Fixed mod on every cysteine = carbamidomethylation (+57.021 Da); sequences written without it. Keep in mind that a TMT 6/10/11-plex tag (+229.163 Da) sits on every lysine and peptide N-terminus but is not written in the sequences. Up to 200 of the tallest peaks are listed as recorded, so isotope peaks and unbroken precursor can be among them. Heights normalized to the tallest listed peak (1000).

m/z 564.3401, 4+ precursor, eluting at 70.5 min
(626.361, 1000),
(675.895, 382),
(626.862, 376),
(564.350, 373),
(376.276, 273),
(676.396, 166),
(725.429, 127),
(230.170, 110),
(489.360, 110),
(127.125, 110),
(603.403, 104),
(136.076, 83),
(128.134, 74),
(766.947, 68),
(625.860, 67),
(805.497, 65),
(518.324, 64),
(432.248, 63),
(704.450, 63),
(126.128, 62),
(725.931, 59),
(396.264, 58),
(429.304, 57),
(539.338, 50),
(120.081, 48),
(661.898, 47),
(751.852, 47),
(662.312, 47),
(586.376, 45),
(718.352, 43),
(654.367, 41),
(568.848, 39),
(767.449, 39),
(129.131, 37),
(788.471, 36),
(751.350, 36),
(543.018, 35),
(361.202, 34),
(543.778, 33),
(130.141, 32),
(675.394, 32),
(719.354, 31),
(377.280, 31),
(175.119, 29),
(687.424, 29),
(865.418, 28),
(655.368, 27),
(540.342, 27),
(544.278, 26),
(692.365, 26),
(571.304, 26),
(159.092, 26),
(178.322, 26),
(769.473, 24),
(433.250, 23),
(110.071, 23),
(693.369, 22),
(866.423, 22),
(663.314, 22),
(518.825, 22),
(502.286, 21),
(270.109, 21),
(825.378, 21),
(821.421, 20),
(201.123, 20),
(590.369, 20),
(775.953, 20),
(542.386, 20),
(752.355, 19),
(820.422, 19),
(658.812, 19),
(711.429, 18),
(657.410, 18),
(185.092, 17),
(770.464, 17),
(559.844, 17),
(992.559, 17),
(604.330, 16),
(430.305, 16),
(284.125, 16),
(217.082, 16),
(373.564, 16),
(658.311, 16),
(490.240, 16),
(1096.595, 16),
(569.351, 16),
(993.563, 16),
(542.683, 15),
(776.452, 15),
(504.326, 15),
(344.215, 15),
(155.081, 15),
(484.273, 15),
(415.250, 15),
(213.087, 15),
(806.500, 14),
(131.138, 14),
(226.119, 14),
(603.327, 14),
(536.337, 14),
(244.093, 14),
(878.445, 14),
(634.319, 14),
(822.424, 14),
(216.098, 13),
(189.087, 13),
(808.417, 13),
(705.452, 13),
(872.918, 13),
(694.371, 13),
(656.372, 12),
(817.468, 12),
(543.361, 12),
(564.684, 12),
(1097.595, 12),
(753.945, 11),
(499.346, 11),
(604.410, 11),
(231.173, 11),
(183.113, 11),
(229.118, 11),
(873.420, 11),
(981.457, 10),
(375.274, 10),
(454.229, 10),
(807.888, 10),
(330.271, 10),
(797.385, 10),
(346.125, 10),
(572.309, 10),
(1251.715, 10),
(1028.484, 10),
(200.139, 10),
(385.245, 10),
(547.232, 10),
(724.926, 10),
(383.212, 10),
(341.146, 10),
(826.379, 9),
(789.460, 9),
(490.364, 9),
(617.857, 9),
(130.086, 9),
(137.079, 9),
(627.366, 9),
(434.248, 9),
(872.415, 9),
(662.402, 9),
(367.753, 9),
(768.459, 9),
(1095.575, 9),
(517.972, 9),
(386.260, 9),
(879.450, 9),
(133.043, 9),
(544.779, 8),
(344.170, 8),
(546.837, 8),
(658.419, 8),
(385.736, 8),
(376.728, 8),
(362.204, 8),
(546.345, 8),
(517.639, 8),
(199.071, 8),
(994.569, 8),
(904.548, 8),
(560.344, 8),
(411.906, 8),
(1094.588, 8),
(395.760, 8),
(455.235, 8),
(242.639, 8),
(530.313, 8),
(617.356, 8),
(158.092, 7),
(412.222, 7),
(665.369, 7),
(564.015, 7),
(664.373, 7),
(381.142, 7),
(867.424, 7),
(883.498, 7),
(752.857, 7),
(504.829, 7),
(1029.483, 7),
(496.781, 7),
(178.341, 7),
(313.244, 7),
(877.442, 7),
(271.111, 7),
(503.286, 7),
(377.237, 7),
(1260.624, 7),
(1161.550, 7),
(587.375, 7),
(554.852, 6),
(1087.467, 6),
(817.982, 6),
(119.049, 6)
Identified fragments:
376.276,y1
489.360,y2
603.403,y3
704.450,y4
805.497,y5
377.237,b1
367.753,b2²⁺
396.264,b3²⁺
518.324,b5²⁺
568.848,b6²⁺
1251.715,b7
626.361,b7²⁺
675.895,b8²⁺
725.429,b9²⁺
775.953,b10²⁺
883.498,b12²⁺
586.376,y3-NH3
687.424,y4-NH3
344.215,y4-NH3²⁺
788.471,y5-NH3
617.356,b7-H2O²⁺
766.947,b10-H2O²⁺
817.468,b11-H2O²⁺
155.081,internal GP
183.113,internal VT-H2O
189.087,internal TD-CO
199.071,internal TD-H2O
201.123,internal VT
216.098,internal TN
217.082,internal TD
120.081,F immonium
230.170,whole tag
126.128,tag reporter
127.125,tag reporter
128.134,tag reporter
129.131,tag reporter
130.141,tag reporter
131.138,tag reporter
231.173,whole tag 13C
377.280,y1 13C
490.364,y2 13C
518.825,b5²⁺ 13C
569.351,b6²⁺ 13C
587.375,y3-NH3 13C
604.410,y3 13C
617.857,b7-H2O²⁺ 13C
626.862,b7²⁺ 13C
627.366,b7²⁺ 13C2
676.396,b8²⁺ 13C
705.452,y4 13C
725.931,b9²⁺ 13C
767.449,b10-H2O²⁺ 13C
776.452,b10²⁺ 13C
806.500,y5 13C
Possible sequences: {"FKGPFTDVVTTNLK": 0.99}
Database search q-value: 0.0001
Protein match: Vesicle-associated membrane protein-associated protein A (VAPA, Q9P0L0)
Probable co-eluting peptide: NASCYFDIEWR (3+, m/z 563.93): y1 175.119, y2 361.202, b2 415.250, y3 490.240, b3 502.286, y4 603.327, b4 662.312, y5 718.352, b5 825.378, y6 865.418, y7 1028.484, b7 1087.467

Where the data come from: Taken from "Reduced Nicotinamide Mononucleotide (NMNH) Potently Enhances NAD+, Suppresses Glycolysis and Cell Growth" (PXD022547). The sample under study is from Homo sapiens. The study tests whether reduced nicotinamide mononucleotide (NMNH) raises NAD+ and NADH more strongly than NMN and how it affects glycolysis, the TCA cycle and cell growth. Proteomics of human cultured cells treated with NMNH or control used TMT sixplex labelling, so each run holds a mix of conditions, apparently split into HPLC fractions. Recorded for this sample: material: cultured cells. Peptides were generated by digestion with trypsin. The instrument in this experiment was Orbitrap Fusion Lumos; ions were fragmented by HCD.